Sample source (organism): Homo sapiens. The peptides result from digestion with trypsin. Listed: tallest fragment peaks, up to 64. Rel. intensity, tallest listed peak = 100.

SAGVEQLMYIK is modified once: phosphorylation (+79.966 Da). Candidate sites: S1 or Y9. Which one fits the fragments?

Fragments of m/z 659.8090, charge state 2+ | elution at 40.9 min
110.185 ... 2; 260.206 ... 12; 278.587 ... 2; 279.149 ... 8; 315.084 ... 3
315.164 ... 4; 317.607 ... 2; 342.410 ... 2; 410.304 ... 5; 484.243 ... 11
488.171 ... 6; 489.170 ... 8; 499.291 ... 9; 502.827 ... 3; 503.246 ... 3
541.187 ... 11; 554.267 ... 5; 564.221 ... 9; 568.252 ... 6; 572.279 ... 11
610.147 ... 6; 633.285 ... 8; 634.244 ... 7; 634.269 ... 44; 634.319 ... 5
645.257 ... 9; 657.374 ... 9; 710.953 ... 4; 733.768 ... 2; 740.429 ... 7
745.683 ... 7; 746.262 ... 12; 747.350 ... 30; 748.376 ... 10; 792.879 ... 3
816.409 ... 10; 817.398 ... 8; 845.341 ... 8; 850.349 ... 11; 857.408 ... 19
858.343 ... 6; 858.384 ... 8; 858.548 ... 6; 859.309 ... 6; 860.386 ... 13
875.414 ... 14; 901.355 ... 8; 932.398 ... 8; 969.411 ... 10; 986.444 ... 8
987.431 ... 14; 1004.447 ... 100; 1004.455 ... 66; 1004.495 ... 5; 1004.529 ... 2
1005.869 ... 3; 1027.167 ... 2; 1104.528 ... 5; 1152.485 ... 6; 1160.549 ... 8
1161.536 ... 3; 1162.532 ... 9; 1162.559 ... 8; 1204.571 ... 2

It is on Y9, making the peptide SAGVEQLMY(+79.97)IK. Evidence: y4+ at 634.269, y5+ at 747.350 and y7+ at 1004.455. Fits Y9. Does not fit S1.

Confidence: 99%
Assignments:
1004.455: y7+
634.269: y4+
747.350: y5+
875.414: y6+
987.431: y7-NH3+
858.384: y6-NH3+
1160.549: y9+
986.444: y7-H2O+
315.164: b4+